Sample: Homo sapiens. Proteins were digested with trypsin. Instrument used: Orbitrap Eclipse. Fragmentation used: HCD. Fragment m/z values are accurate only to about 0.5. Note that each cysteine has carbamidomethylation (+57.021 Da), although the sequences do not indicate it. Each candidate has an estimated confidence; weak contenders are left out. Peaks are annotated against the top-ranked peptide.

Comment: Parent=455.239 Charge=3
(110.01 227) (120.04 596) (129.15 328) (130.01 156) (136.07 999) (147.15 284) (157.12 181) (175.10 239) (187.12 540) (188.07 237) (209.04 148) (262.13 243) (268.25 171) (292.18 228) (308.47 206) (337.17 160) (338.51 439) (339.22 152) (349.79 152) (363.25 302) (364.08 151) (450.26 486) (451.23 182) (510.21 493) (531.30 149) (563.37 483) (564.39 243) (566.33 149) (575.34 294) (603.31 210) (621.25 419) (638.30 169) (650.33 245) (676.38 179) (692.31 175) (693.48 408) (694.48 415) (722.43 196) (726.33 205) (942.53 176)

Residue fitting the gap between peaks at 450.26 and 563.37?
The residue mass of leucine or isoleucine (L/I) is 113.08, which matches the gap of 113.11.

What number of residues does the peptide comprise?
A total of 11 residues.

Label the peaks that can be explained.
110.01 Imm-H; 120.04 Imm-F; 129.15 y1-H2O; 136.07 Imm-Y; 147.15 y1; 157.12 a2; 262.13 y2; 363.25 y3; 450.26 b4; 451.23 b4 iso1; 510.21 y4; 563.37 b5; 638.30 y5; 726.33 b6

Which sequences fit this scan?
LAHQIYQFTDK
Confidence: 99%
Could also be: -